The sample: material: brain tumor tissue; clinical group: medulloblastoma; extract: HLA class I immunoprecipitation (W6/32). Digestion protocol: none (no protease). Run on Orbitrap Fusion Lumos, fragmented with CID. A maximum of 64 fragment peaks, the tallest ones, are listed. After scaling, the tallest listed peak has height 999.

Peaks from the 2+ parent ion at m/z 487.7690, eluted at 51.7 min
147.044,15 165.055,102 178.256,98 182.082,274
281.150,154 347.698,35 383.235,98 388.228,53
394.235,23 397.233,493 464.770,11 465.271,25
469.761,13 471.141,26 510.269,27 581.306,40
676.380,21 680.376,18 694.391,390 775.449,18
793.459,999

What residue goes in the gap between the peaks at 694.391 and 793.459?
A gap of 99.068 fits valine (V), residue mass 99.068.

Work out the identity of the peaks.
182.082 y1 +Y, 281.150 y2 +V, 394.235 y3 +L, 465.271 y4 +A, 510.269 b5, 581.306 b6 +A, 694.391 b7 +L, 347.698 b7²⁺, 793.459 b8 +V, 397.233 b8²⁺, 676.380 b7-H2O, 775.449 b8-H2O, 388.228 b8-H2O²⁺

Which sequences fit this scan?
1. THTGLALVY (prob. 99%)

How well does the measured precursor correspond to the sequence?
Computed m/z 487.7689, giving +0.2 ppm error.

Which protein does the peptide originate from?
von Willebrand factor A domain-containing protein 1 (VWA1, Q6PCB0), residues 111 to 119.